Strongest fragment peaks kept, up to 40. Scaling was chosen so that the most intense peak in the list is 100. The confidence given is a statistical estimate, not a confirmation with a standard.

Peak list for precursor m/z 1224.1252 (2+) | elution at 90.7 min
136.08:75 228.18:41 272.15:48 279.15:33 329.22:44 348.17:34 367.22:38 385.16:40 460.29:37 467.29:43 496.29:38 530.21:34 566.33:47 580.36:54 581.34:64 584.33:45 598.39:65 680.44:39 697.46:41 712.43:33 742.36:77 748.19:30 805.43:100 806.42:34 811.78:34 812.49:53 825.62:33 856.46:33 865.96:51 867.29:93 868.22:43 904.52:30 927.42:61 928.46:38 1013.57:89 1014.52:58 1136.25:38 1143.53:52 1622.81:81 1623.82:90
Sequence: GITINVVQPGPIDTDANPANGPMR
Assignment confidence: strong
PTMs: none
Chemical formula: C104H171N31O35S
Monoisotopic mass: 2446.2275 Da
Precursor mass error: +3.4 ppm
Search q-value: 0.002
Neutral mass: 2446.236 Da
Peak assignments:
b3 272.15
b4-H2O 367.22
b4 or y3-H2O 385.16
y4 460.29
b6-H2O 580.36
b6-NH3 581.34
b6 598.39
b7-NH3 680.44
b7 697.46
y7 742.36
b8 825.62
y8 856.46
b9-H2O 904.52
y9 927.42
y9 isotope 928.46
y11 1143.53
y16 1622.81
y16 isotope 1623.82

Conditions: Peptides were produced with trypsin as the protease. The measurements used Orbitrap Fusion as the mass spectrometer and HCD for fragmentation. Low-resolution MS/MS; allow 0.5 m/z on fragment masses.